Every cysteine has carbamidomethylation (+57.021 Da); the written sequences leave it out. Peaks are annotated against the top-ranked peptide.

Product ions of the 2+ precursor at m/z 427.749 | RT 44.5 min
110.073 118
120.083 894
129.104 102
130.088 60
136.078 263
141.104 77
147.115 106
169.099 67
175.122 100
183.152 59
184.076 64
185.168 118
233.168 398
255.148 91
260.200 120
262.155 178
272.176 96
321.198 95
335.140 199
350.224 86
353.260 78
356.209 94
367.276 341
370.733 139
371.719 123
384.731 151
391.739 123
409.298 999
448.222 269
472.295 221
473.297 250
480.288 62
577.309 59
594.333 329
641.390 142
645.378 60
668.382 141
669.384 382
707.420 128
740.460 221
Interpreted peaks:
- immonium F, 120.083
- y1-H2O, 129.104
- y1-NH3, 130.088
- immonium Y, 136.078
- y1, 147.115
- a2, 233.168
- y2, 260.200
- internal NGY, 335.140
- internal LNGY, 448.222
- y4, 480.288
- y5-NH3, 577.309
- y5, 594.333
- y6, 707.420
Proposed peptide: FLNGYIK (prob. 99%)
Formula: C42H63N9O10
Cleavages seen: 5 of 6
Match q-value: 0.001
Protein match: Serine phosphatase controls the activity of the piezosome (Stressosome) (rsbU, A0A2X0QPA6)
Location: 15-21
Measured neutral mass: 853.483 Da

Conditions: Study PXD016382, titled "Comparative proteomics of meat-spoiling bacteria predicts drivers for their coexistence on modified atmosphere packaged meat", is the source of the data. Experimental condition: material: bacterial cells; medium: meat simulation medium; time: exponential growth phase. Protein digestion was performed with trypsin. For these measurements the instrument was Q Exactive HF-X and fragmentation was done by HCD.